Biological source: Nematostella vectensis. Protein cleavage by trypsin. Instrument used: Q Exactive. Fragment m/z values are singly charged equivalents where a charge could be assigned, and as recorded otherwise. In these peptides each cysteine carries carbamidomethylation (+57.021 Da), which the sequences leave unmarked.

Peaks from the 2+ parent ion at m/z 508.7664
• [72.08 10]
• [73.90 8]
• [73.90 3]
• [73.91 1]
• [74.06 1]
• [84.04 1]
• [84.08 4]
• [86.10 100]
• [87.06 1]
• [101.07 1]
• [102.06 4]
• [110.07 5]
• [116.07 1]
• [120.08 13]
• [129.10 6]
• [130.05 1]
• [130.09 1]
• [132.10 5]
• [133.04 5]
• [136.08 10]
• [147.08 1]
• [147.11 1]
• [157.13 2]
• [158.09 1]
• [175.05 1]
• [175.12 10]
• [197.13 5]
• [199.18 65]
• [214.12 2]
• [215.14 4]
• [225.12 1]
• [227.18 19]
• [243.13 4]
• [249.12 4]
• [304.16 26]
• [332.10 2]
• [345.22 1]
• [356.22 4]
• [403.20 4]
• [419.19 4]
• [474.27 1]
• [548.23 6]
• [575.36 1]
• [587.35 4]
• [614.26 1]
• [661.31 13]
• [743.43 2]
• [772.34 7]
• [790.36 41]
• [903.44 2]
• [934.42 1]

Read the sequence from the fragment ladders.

The precursor m/z of 508.7664 at charge 2+ translates to a neutral mass of 1015.518 Da.

The y-ion series, read from the C-terminus, with a start of 19.018 (water plus a proton):
y1 175.12: +156.10 = R
y2 304.16: +129.04 = E
y3 419.19: +115.03 = D
y4 548.23: +129.04 = E
y5 661.31: +113.08 = L/I
y6 790.36: +129.05 = E
y7 903.44: +113.08 = L/I
From the last y ion to the whole peptide (MH+): 113.09 = L/I

b series | from N-terminus | start H+ (1.007):
b2 227.18: +226.17 = perhaps L/I + L/I
b3 356.22: +129.04 = E

Spectrum assigned to LIEIEDER (calc. 1015.519 Da). Caveat: nothing in these steps tells L from I.

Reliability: 99%
Peak assignments: {"84.04": "imm E-H2O", "86.10": "imm L/I", "102.06": "imm E", "158.09": "y(1)-NH3", "175.12": "y(1)", "199.18": "a(2)", "215.14": "int(IE-CO)", "225.12": "int(IE-H2O)", "227.18": "b(2)", "243.13": "int(IE)", "304.16": "y(2)", "356.22": "b(3)", "419.19": "y(3)", "548.23": "y(4)", "661.31": "y(5)", "772.34": "y(6)-H2O", "790.36": "y(6)", "903.44": "y(7)"}